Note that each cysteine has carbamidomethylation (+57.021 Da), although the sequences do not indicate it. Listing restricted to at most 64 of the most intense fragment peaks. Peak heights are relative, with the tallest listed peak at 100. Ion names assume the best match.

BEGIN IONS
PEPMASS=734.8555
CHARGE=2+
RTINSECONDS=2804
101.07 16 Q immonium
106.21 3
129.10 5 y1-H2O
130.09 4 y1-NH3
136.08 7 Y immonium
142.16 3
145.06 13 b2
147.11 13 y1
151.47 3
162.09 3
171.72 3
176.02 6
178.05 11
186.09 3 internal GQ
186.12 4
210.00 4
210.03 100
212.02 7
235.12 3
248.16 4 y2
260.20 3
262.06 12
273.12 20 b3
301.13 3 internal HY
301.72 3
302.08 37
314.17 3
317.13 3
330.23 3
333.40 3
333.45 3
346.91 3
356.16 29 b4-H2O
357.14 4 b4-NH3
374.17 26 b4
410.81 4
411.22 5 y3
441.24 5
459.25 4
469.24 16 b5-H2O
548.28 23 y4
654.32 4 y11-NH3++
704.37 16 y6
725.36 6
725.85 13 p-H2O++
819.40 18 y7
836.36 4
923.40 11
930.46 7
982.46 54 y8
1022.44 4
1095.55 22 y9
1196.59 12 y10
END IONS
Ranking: {"SGQTIYDGVHYTK": "99%"}
PTMs: none; Mass error: -2.0 ppm; Matched intensity: 55%; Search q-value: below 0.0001; Protein: Beta-xylosidase (BSQ49_02020, A0A3Q8CS91); Species: Liquorilactobacillus hordei; Neutral mass: 1467.696 Da; Order taken from the database: S1-G2, G8-V9

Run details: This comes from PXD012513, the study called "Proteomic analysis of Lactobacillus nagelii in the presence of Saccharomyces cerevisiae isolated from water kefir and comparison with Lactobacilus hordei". Conditions of this sample: organism: Liquorilactobacillus hordei; strain: TMW 1.1822; material: whole culture cells; treatment: none (single culture); time: 10 hour; medium: water kefir medium. Proteins were proteolysed with trypsin. The measurements used Q Exactive HF as the mass spectrometer and HCD for fragmentation.